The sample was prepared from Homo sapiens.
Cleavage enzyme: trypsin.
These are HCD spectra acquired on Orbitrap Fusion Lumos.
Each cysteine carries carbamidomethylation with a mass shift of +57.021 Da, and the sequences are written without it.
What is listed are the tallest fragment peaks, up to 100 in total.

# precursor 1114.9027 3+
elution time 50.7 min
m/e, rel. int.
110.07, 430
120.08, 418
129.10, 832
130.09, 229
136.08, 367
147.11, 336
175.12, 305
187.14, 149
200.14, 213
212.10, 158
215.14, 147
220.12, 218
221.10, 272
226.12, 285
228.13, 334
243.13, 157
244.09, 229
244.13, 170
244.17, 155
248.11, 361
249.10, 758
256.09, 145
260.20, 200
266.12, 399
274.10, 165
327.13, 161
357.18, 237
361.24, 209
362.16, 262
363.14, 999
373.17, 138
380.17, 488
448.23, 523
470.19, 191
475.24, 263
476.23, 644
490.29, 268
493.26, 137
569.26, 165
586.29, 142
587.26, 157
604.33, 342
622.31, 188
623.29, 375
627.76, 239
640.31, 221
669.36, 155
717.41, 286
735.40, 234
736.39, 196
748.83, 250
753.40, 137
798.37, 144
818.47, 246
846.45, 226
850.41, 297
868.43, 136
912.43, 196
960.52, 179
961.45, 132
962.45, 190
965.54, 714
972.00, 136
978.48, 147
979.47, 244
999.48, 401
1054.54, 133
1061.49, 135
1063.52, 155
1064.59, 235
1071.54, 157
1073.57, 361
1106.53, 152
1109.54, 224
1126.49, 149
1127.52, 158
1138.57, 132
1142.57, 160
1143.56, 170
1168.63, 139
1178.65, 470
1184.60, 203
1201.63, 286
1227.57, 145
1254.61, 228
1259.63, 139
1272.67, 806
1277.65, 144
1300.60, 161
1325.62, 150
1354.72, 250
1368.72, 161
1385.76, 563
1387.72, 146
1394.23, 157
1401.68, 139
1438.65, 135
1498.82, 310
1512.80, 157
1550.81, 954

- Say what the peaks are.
  110.07 immonium H | 120.08 immonium F | 129.10 y1-H2O | 130.09 y1-NH3 | 147.11 y1 | 187.14 internal-TI-CO | 200.14 internal-NI-CO | 215.14 internal-TI | 228.13 internal-NI | 243.13 internal-LE | 244.09 internal-DQ | 244.13 internal-DK | 248.11 b2-H2O | 249.10 b2-NH3 | 260.20 y2 | 266.12 b2 | 357.18 internal-LDQ | 361.24 y3 | 362.16 b3-H2O | 363.14 b3-NH3 | 373.17 internal-EDK | 380.17 b3 | 475.24 b4-H2O | 476.23 b4-NH3 | 490.29 y4 | 493.26 b4 | 604.33 y5 | 622.31 b5-H2O | 623.29 b5-NH3 | 640.31 b5 | 717.41 y6 | 735.40 b6-H2O | 736.39 b6-NH3 | 753.40 b6 | 846.45 y7 | 850.41 b7-H2O | 868.43 b7 | 978.48 b8-H2O | 979.47 b16²⁺ | 1071.54 b18²⁺ | 1073.57 y9 | 1126.49 b9-NH3 | 1184.60 y10-NH3 | 1201.63 y10 | 1227.57 b10-NH3 | 1272.67 y11 | 1368.72 y12-NH3 | 1385.76 y12 | 1498.82 y13

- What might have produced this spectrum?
  QHNIFLDQM[Oxidation]TIDEDKLIAQNLELNETIK (99%)

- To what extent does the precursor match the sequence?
  The theoretical m/z is 1114.9011, which gives an error of +1.5 ppm.

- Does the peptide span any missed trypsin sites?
  Cleavage did not occur after K15; the total is 1.

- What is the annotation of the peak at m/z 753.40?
  m/z 753.40 is identified as b6, representing the first 6 residues (QHNIFL), charge 1+.

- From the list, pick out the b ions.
  b2, b3, b4, b5, b6, b7, b16 and b18.